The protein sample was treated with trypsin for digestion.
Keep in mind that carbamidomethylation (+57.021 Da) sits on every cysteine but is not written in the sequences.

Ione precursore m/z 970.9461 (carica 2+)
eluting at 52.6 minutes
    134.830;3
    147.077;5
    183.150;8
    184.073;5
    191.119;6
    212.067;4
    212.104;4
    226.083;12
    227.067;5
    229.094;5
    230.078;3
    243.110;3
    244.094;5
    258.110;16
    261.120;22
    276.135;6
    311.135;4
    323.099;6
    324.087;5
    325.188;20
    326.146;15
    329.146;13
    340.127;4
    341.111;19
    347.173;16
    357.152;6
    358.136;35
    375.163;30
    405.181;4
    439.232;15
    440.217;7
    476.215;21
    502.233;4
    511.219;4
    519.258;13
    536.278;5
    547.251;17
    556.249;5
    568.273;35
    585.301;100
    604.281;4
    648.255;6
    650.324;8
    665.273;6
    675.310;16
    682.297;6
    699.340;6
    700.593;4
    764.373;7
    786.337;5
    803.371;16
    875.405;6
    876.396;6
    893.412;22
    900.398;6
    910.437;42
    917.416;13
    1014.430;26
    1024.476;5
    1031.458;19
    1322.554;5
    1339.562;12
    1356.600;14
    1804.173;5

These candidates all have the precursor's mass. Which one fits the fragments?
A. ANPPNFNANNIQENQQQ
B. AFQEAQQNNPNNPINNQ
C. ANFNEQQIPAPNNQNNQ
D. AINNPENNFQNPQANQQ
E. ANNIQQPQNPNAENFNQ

AFQEAQQNNPNNPINNQ, labeled B. b and y ions matched: 1 for A, 15 for B, 3 for C, 1 for D and 2 for E.

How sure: 99%
Fragment ions: 147.077: y1 | 191.119: a2 | 212.104: internal NP | 229.094: internal NN | 243.110: y2-H2O | 244.094: y2-NH3 | 258.110: internal QE | 261.120: y2 | 276.135: internal FQ | 311.135: internal QEA-H2O | 325.188: internal NPI | 326.146: internal NNP | 329.146: internal QEA | 347.173: b3 | 357.152: y3-H2O | 358.136: y3-NH3 | 375.163: y3 | 405.181: internal FQE | 439.232: internal NNPI | 476.215: b4 | 519.258: a5 | 547.251: b5 | 568.273: y5-NH3 | 585.301: y5 | 650.324: internal PNNPIN | 675.310: b6 | 699.340: y6 | 786.337: b7-NH3 | 803.371: b7 | 893.412: y8-NH3 | 910.437: y8 | 917.416: b8 | 1014.430: b9-NH3 | 1024.476: y9 | 1031.458: b9 | 1339.562: b12-NH3 | 1356.600: b12